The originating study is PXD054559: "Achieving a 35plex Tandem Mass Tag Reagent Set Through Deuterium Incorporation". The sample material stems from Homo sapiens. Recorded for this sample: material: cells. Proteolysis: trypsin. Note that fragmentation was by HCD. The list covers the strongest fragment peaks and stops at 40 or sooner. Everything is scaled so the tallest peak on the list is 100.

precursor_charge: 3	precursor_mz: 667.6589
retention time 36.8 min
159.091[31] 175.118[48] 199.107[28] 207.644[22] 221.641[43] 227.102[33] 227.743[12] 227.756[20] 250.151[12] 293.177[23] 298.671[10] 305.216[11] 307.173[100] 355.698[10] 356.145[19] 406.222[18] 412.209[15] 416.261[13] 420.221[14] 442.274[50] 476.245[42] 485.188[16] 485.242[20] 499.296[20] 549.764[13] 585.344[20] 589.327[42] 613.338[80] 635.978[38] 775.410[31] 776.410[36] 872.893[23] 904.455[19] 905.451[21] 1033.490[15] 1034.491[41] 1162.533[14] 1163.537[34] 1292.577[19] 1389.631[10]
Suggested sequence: [TMTpro]-HGNPEEEEWLTAER
Chance of being right: 0.99
Close rivals: none found
Modifications: a TMTpro tag on the N-terminus | Chemical formula: C80[13C]7H130N22[15N]2O30 | Precursor mass error: -0.6 ppm | Intensity explained: 66% | Bonds covered: 11 of 13 | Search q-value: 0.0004 | Protein: Ubiquitin carboxyl-terminal hydrolase 9X (USP9X, Q93008) | Species: Homo sapiens | Precursor neutral mass: 1999.955 Da | Stretches of unproven order: T11-E13
Peak identities: 159.091 is imm W; 175.118 is y1; 199.107 is int. PE-CO; 221.641 is b1^2+; 227.102 is int. PE; 250.151 is b2^2+; 305.216 is cleaved tag; 307.173 is b3^2+; 355.698 is b4^2+; 356.145 is int. PEE; 420.221 is b5^2+; 442.274 is b1; 476.245 is y4; 485.188 is int. PEEE; 499.296 is b2; 585.344 is a3; 589.327 is y5; 613.338 is b3; 775.410 is y6; 904.455 is y7; 905.451 is y7 M+1; 1033.490 is y8; 1162.533 is y9